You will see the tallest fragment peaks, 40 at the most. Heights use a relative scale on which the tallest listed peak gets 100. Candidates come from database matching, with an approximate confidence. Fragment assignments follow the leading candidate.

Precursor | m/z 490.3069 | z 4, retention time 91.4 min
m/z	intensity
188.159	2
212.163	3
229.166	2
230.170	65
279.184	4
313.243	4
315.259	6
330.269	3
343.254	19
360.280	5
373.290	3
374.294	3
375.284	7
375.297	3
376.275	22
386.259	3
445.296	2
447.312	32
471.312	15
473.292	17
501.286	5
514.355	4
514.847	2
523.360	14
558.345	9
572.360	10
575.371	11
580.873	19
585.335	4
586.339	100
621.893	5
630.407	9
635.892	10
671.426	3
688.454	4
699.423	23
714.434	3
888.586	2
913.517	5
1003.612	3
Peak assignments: 376.28 = y(1) +K(+229.16); 447.31 = y(2) +A; 575.37 = y(3) +Q; 688.45 = y(4) +L; 523.36 = y(5)^2 +K(+229.16); 580.87 = y(6)^2 +D; 630.41 = y(7)^2 +V; 343.25 = b(1) +(+229.16)-L; 471.31 = b(2) +Q; 586.34 = b(3) +D; 699.42 = b(4) +L; 913.52 = b(6) +VD; 635.89 = b(7)^2 +K(+229.16); 671.43 = y(4)-NH3; 514.85 = y(5)-NH3^2; 572.36 = y(6)-NH3^2; 621.89 = y(7)-NH3^2; 315.26 = a(1); 558.35 = a(3); 445.30 = int DK(+229.16)-CO; 473.29 = int DK(+229.16); 714.43 = int DK(+229.16)LQ; 230.17 = intact tag
Interpretation: (+229.16)-LQDLVDK(+229.16)LQAK(+229.16) [very high, 99%]
PTMs: a TMT 6/10/11-plex tag on the N-terminus, a TMT 6/10/11-plex tag on K7 and a TMT 6/10/11-plex tag on K11
Error: -10.0 ppm
Share of listed intensity explained: 87%
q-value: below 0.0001
Measured neutral mass: 1957.198 Da

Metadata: Sample: Equus caballus. Recorded for this sample: strain: Thoroughbred; material: gluteus medius muscle; mixed groups: 5 RER-susceptible and 5 control horses in one TMT11 multiplex. Digestion was done with trypsin. Instrument | Q Exactive HF.